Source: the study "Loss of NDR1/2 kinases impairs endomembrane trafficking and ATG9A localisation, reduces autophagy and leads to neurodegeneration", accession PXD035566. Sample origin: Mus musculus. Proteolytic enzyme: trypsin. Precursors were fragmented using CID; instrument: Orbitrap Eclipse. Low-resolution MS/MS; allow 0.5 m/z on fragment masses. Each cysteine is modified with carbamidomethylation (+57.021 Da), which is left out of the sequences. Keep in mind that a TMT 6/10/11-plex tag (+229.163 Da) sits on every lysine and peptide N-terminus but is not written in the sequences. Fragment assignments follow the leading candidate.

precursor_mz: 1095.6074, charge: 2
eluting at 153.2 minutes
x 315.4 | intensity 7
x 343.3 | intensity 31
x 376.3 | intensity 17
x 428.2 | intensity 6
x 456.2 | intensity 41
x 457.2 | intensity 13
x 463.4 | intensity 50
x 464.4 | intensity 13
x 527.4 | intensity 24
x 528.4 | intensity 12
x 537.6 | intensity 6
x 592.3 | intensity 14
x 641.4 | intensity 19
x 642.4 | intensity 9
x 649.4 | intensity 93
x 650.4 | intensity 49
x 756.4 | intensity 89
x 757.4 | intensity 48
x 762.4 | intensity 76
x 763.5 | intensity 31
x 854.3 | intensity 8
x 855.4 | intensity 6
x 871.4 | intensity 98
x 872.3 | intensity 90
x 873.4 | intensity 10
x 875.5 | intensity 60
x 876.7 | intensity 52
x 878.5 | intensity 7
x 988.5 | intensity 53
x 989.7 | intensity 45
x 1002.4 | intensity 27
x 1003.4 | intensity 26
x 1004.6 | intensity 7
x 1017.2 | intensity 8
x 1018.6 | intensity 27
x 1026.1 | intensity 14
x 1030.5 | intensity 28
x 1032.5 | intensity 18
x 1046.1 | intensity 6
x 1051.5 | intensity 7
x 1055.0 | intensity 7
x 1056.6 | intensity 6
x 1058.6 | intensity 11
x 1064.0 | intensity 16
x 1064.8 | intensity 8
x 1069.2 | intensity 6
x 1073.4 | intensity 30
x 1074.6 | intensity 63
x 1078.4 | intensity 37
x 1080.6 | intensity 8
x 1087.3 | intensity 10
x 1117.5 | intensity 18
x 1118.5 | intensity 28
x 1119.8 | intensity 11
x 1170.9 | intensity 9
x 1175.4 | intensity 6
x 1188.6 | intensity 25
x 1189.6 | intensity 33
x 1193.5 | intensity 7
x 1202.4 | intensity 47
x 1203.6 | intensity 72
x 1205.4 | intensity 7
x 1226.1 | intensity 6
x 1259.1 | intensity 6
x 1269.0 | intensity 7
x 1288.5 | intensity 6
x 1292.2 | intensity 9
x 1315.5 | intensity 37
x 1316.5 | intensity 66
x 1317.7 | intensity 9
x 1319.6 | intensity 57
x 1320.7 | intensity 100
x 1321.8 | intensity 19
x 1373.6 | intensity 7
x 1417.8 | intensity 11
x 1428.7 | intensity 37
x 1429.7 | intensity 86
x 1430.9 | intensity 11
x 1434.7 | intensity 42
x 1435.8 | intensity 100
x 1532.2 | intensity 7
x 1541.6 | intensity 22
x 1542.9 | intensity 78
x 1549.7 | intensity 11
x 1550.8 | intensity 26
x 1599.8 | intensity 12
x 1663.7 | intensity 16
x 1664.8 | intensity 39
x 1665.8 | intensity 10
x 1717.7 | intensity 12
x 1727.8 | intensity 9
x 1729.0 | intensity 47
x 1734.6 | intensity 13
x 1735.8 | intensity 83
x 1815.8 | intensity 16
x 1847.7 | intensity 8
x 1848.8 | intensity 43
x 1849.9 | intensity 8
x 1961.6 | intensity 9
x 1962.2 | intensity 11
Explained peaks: 871.4 is b6 | 649.4 is y4 | 756.4 is b5 | 762.4 is y5 | 875.5 is y6 | 1319.6 is y10 | 988.5 is y7 | 463.4 is y2 | 650.4 is y4 iso1 | 757.4 is b5 iso1 | 1202.4 is b9 | 1434.7 is y11 | 456.2 is b2 | 1315.5 is b10 | 1428.7 is b11 | 763.5 is y5 iso1 | 343.3 is b1 | 1073.4 is b8 | 1002.4 is b7 | 1188.6 is y9 | 527.4 is b3 | 1541.6 is b12 | 641.4 is b4 | 1117.5 is y8 | 376.3 is y1 | 1663.7 is y13 | 592.3 is y3 | 1734.6 is y14 | 464.4 is y2 iso1 | 457.2 is b2 iso1 | 1717.7 is y14-NH3 | 1549.7 is y12 | 1087.3 is prec-NH3^2 | 642.4 is b4 iso1 | 1727.8 is b14 | 1847.7 is y15 | 854.3 is b6-NH3 | 315.4 is a1 | 428.2 is a2 | 1056.6 is b8-NH3
Potential peptides:
- LIANDDMAELLLGESK, 99%
PTMs: only the fixed ones
Monoisotopic mass: 2189.2019 Da
Matched intensity: 45%
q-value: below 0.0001
Source protein: Tetratricopeptide repeat protein 7B (Ttc7b, E9Q6P5)
Residues: 37-52
Protein's organism: Mus musculus